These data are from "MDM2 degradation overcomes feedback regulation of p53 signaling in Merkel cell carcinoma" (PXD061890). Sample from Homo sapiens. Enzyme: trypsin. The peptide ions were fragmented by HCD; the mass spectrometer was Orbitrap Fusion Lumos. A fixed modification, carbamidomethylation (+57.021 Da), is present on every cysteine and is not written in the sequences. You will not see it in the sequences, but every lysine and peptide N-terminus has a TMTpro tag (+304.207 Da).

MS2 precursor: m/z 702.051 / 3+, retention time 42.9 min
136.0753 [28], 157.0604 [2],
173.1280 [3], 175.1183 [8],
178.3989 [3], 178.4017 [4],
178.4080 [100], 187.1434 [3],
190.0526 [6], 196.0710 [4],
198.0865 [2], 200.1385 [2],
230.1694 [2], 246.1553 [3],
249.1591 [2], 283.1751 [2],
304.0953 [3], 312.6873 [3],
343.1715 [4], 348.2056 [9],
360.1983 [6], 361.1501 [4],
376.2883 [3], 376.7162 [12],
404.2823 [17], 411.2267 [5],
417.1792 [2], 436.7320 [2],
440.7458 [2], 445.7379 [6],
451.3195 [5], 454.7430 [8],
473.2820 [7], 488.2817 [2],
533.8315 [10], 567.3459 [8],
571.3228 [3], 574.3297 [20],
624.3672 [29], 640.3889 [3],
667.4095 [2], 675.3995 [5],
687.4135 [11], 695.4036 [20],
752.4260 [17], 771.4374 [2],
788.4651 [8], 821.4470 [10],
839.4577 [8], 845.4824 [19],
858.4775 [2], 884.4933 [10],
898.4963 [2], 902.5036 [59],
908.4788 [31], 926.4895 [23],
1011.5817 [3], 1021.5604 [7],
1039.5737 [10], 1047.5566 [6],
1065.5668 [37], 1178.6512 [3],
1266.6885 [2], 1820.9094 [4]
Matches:
1. VYGAGSSLYGGTITINAR (confidence 99%)
Explained intensity: 65%
Protein match: E3 ubiquitin-protein ligase BRE1A (RNF20, Q5VTR2)
Neutral mass: 2103.131 Da
Interpreted peaks: y1 = 175.1183, y2 = 246.1553, y3 = 360.1983, y4 = 473.2820, y5 = 574.3297, y6 = 687.4135, y7 = 788.4651, y8 = 845.4824, y9 = 902.5036, y10 = 1065.5668, y11 = 1178.6512, b1 = 404.2823, b2 = 567.3459, b3 = 624.3672, b4 = 695.4036, b5 = 752.4260, b6 = 839.4577, b7 = 926.4895, b8 = 1039.5737, y3-NH3 = 343.1715, y7-NH3 = 771.4374, y9-H2O = 884.4933, y10-H2O = 1047.5566, b6-H2O = 821.4470, b7-H2O = 908.4788, b8-H2O = 1021.5604, a1 = 376.2883, a4 = 667.4095, a7 = 898.4963, a8 = 1011.5817, imm Y = 136.0753